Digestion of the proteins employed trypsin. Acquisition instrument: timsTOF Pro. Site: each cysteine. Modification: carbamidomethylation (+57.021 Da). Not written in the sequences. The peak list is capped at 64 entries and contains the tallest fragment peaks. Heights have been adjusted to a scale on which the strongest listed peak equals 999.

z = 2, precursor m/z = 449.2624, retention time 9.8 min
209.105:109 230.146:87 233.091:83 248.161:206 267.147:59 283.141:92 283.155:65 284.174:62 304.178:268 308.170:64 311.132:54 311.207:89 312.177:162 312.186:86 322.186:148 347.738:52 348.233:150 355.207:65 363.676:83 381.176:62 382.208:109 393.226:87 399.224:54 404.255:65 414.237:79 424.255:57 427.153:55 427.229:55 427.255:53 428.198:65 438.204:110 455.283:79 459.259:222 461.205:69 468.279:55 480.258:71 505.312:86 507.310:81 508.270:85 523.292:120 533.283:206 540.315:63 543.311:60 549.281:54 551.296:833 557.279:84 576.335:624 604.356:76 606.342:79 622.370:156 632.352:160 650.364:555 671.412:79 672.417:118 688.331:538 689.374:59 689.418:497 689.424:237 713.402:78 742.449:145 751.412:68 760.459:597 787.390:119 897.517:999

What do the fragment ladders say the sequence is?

Precursor neutral mass is 896.510 Da (m/z 449.2624, charge state 2+).

The y series goes from the C-terminus, and its starting value is water plus a proton (19.018):
y2 248.161: +229.143 = a gap that could be K + T
y 576.335: +328.174 = an unassigned stretch
y 689.418: +113.083 = L/I
y 760.459: +71.041 = A
Subtracting the last y ion from MH+: 137.06 = H

b-ion ladder, read starting at the N-terminus, from a single proton (1.007):
b2 209.105: +208.098 = a gap that could be A + H
b3 322.186: +113.081 = L/I
b4 393.226: +71.040 = A
b6 551.296: +158.070 = a gap that could be A + S, or G + T
b7 650.364: +99.068 = V
b8 751.412: +101.048 = T
Delta mass, final b ion to full peptide (MH+ minus water): 128.09 = K

Sequence with mass gaps: HALA<158.070>VTK. Any L could be I.

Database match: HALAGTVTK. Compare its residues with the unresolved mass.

158.070 Da is GT, whose residues add up to 158.069.
Its calculated mass is 896.508 Da, and the precursor gives 896.510.

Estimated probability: 0.99
Peak labels: b(2) at 209.105, y(2) at 248.161, b(6)-H2O²⁺ at 267.147, b(3)-H2O at 304.178, b(3) at 322.186, b(4) at 393.226, b(6)-H2O at 533.283, b(6) at 551.296, y(6) at 576.335, a(7) at 622.370, b(7)-H2O at 632.352, b(7) at 650.364, y(7)-H2O at 671.412, y(7) at 689.418, y(8)-H2O at 742.449, b(8) at 751.412, y(8) at 760.459, p at 897.517